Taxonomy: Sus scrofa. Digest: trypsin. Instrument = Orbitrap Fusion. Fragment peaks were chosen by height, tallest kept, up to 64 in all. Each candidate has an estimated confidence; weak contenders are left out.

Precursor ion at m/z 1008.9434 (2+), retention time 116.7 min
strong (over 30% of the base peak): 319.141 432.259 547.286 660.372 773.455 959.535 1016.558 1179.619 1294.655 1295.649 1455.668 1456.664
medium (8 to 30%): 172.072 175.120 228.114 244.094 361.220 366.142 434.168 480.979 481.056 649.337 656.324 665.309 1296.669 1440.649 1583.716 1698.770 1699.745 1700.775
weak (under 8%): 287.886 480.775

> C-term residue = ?
R, arginine.

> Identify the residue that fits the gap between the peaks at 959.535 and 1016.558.
Spacing 57.023 -> glycine (G), residue mass 57.021.

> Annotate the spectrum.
{"b2+": 172.072, "y1+": 175.120, "internal DQ": 244.094, "b3+": 319.141, "y3+": 361.220, "y4+": 432.259, "b4+": 434.168, "y5+": 547.286, "y6+": 660.372, "y7+": 773.455, "y8+": 959.535, "y9+": 1016.558, "y10+": 1179.619, "y11+": 1294.655, "y11+ M+1": 1295.649, "y12+": 1455.668, "y12+ M+1": 1456.664, "y13+": 1583.716}

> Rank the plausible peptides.
NGFDQC(+58.01)DYGWLLDASVR 0.99

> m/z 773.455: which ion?
Ion: y7+. m/z: 773.455. Corresponds to the last 7 residues (LLDASVR), charge 1+.

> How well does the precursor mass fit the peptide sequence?
Since the calculated m/z is 1008.9414, the error works out to +1.9 ppm.